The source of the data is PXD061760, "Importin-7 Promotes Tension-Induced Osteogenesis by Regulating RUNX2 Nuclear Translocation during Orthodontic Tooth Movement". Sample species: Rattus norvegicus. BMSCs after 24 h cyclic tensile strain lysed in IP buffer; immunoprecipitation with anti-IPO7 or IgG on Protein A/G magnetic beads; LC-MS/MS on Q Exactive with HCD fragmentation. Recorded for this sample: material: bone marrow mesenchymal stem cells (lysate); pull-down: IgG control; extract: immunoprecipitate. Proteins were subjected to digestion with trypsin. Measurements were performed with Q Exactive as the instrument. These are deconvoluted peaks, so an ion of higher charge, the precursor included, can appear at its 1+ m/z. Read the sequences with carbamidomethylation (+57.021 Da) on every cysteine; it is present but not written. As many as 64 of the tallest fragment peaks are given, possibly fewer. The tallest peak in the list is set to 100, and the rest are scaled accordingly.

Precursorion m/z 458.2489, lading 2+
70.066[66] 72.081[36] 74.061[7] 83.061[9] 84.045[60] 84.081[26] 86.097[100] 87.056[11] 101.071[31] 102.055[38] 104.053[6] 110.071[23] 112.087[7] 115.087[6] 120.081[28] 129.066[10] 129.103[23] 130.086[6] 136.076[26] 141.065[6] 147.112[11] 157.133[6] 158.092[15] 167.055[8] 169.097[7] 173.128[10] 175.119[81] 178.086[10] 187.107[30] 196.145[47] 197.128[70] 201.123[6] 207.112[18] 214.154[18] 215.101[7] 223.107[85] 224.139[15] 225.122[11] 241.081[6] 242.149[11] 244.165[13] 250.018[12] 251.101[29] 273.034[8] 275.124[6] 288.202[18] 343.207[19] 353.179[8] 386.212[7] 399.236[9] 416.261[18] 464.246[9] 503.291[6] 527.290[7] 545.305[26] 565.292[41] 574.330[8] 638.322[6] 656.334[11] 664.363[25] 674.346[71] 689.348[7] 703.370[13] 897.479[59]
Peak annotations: immonium E-H2O (84.045) | immonium L/I (86.097) | a1 (101.071) | immonium E (102.055) | immonium R-NH3 (112.087) | y1-NH3 (158.092) | y1 (175.119) | a2 (214.154) | b2-H2O (224.139) | b2-NH3 (225.122) | b2 (242.149) | y2 (288.202) | b3-H2O (353.179) | y3-NH3 (399.236) | y3 (416.261) | y4-H2O (527.290) | y4 (545.305) | y5-H2O (656.334) | y5 (674.346)
Candidate peptides: {"QLEEQLR": 0.99}
Modified residues: none; Formula: C38H66N12O14; Precursor error: +1.2 ppm; Matched intensity: 39%; Bonds covered: 5 of 6; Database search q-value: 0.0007; Measured neutral mass: 914.483 Da